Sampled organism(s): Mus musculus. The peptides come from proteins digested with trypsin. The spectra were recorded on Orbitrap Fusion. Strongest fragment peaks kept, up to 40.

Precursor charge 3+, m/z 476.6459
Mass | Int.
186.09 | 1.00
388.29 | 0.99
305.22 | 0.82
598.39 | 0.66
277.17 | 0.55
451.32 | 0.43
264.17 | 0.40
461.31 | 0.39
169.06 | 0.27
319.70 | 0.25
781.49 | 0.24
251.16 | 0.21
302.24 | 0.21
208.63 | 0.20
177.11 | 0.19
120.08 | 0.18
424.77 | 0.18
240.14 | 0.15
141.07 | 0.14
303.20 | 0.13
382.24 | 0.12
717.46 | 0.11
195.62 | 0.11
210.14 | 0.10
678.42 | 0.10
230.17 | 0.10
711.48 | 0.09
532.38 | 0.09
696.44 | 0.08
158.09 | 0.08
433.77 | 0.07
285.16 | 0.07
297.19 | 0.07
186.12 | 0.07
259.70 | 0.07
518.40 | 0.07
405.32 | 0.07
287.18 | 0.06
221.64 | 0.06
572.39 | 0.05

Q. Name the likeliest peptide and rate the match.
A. ANVK(tmtpro)IFK(tmtpro) 0.99

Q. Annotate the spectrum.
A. 451.32 -> y1+, 598.39 -> y2+, 711.48 -> y3+, 572.39 -> y4++, 186.09 -> b2+, 285.16 -> b3+, 717.46 -> b4+, 169.06 -> b2-NH3+, 158.09 -> a2+, 120.08 -> imm F, 305.22 -> cleaved tag

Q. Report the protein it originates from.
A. Malate dehydrogenase, cytoplasmic (Mdh1, P14152), residues 104 to 110.

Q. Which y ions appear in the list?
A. y1, y2, y3 and y4.

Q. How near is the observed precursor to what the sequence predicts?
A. theoretical_mz=476.6458; error=+0.1 ppm.

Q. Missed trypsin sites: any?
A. The number of missed sites is 1: after K4.